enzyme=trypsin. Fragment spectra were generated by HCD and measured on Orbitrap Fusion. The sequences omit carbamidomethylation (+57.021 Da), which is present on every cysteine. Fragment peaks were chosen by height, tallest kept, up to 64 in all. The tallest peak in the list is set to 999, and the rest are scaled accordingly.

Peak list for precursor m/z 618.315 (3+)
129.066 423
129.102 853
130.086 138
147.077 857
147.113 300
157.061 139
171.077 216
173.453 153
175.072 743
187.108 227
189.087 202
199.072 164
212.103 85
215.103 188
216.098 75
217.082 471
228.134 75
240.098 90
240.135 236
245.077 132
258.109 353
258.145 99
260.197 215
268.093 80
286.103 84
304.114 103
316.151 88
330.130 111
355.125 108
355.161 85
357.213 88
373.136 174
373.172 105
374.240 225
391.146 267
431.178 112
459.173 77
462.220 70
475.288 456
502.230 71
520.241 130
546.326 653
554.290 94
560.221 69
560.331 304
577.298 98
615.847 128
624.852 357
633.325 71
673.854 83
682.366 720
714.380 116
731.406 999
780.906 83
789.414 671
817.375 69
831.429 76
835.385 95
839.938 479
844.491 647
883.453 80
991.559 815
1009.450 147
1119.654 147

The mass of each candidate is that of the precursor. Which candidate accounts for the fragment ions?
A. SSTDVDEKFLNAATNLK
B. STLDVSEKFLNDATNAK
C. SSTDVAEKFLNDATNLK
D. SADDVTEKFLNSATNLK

Result: A, SSTDVDEKFLNAATNLK. Matched b and y ions stand at 18 for A, 3 for B, 11 for C and 6 for D.

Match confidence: almost certain, 99%
Interpreted peaks: 147.11 y(1), 260.20 y(2), 374.24 y(3), 475.29 y(4), 546.33 y(5), 731.41 y(7), 844.49 y(8), 991.56 y(9), 1119.65 y(10), 560.33 y(10)^2, 624.85 y(11)^2, 682.37 y(12)^2, 789.41 y(14)^2, 839.94 y(15)^2, 883.45 y(16)^2, 175.07 b(2), 391.15 b(4), 1009.45 b(9), 129.10 y(1)-18, 130.09 y(1)-17, 357.21 y(3)-17, 714.38 y(7)-17, 615.85 y(11)-18^2, 673.85 y(12)-17^2, 780.91 y(14)-17^2, 831.43 y(15)-17^2, 157.06 b(2)-18, 258.11 b(3)-18, 373.14 b(4)-18, 147.08 a(2), 171.08 ST-18 internal, 187.11 DV-28 internal, 189.09 ST internal, 199.07 TD-18 internal, 215.10 DV internal, 216.10 TN internal, 217.08 TD internal, 228.13 LN internal, 240.14 EK-18 internal, 245.08 DE internal, 258.15 EK internal, 286.10 STD-18 internal, 304.11 STD internal, 316.15 TDV internal, 330.13 DVD internal, 355.16 DEK-18 internal, 373.17 DEK internal, 431.18 TDVD internal, 459.17 DVDE internal, 520.24 DEKF internal